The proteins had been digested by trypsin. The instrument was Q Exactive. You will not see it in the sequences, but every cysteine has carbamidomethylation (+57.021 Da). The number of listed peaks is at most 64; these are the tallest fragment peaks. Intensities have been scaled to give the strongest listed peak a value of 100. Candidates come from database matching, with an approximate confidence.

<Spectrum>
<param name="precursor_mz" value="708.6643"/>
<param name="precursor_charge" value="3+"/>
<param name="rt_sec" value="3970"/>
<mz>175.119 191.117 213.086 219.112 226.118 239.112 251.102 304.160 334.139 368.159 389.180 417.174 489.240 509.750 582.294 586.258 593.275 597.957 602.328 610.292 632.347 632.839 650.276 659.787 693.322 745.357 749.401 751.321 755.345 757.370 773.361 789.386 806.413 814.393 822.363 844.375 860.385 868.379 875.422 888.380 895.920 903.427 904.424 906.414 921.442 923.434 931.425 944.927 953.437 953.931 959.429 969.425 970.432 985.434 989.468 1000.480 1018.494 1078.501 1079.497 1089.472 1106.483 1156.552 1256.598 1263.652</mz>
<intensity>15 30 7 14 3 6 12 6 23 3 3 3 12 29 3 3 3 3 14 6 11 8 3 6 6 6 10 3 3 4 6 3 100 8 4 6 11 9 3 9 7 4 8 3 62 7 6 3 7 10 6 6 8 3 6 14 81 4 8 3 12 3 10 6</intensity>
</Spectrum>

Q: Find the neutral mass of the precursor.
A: Result 2122.971 Da; calc: (m/z − 1.00728) × 3.

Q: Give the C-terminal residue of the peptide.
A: R = arginine.

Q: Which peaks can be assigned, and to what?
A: y1 +R (175.12), y2 +E (304.16), y4 +AN (489.24), y5 +L (602.33), y7 +GF (806.41), y8 +N[Deamidated] (921.44), y9 +P (1018.49), y9++ (509.75), y11 +TH (1256.60), y12++ +E (693.32), y13++ +K (757.37), y14++ +N (814.39), y15++ +Y (895.92), y16++ +D (953.44), b2 +FA (219.11), b3 +D (334.14), b7 (868.38), b8 +T (969.43), b9 +H (1106.48), b11++ +PN[Deamidated] (659.79), y7-NH3 (789.39), y8-H2O (903.43), y9-H2O (1000.48), y16-NH3++ (944.93), a2 (191.12), int. PN[Deamidated] (213.09), int. TH (239.11), int. PN[Deamidated]GF (417.17), y16++ isotope (953.93)

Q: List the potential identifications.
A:
1. FADYNKETHPN[Deamidated]GFLANER (0.99)

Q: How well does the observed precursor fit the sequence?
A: That is an error of +0.1 ppm, since the calculated m/z is 708.6642.

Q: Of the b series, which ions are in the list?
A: b2, b3, b7, b8, b9 and b11.